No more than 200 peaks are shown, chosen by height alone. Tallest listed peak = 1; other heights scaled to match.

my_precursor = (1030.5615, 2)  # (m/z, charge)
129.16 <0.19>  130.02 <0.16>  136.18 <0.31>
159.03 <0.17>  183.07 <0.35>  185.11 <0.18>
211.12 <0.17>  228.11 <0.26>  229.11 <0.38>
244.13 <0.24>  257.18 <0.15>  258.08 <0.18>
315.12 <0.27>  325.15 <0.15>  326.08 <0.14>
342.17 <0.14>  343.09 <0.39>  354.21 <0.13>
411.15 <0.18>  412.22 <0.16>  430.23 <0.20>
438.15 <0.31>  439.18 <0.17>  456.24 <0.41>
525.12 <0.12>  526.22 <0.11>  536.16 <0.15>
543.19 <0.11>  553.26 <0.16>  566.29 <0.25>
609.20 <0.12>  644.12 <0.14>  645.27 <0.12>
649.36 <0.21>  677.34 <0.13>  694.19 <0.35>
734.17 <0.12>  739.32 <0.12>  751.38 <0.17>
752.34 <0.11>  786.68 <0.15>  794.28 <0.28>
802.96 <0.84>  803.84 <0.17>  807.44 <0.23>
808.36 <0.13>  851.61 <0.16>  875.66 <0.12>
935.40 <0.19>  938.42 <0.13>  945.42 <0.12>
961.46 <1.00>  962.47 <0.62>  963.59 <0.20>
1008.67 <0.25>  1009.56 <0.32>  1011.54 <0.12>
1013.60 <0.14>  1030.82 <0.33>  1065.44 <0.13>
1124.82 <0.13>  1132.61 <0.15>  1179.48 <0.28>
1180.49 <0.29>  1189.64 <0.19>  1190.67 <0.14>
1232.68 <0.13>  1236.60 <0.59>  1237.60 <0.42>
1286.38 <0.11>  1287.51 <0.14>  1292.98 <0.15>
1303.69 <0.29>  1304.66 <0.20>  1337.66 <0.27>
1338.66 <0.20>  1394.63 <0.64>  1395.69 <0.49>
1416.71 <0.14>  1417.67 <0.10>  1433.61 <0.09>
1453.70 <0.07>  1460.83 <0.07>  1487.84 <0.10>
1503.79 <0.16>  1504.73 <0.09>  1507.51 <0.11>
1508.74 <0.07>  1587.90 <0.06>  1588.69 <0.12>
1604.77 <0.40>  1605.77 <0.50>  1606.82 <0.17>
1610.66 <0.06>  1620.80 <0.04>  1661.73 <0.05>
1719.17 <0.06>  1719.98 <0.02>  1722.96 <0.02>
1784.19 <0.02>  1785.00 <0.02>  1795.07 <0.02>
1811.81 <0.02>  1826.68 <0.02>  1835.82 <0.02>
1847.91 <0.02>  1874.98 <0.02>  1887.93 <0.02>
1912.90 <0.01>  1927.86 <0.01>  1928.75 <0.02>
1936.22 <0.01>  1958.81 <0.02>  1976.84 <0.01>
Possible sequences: {"AGDVITSLNGK[Carbamyl]PISSFAALR": "fairly high, 90%"}
Modified residues: carbamylation on K11 | Molecular formula: C90H150N26O29 | Monoisotopic mass: 2059.1062 Da | Precursor error: +1.1 ppm | Share of listed intensity explained: 37% | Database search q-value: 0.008 | Observed mass: 2059.108 Da | Residues the ladder does not order: A1-D3, P12-I13, S14-F16, A18-R20
Labelled peaks: 244.13 b3, 315.12 a4, 325.15 b4-H2O, 342.17 y3-NH3, 343.09 b4, 430.23 y4, 438.15 b5-H2O, 456.24 b5, 644.12 b7, 739.32 b8-H2O, 751.38 y7, 802.96 y15++, 851.61 b17++, 961.46 y9, 962.47 y9 iso1, 1132.61 y10, 1179.48 b12-NH3, 1189.64 y11, 1190.67 y11 iso1, 1303.69 y12, 1304.66 y12 iso1, 1416.71 y13, 1417.67 y13 iso1, 1503.79 y14, 1504.73 y14 iso1, 1587.90 y15-NH3, 1604.77 y15, 1605.77 y15 iso1

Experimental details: Proteolysis: trypsin. Fragment spectra were generated by HCD and measured on Orbitrap Fusion. The fragment scans are low resolution (about ±0.5 m/z).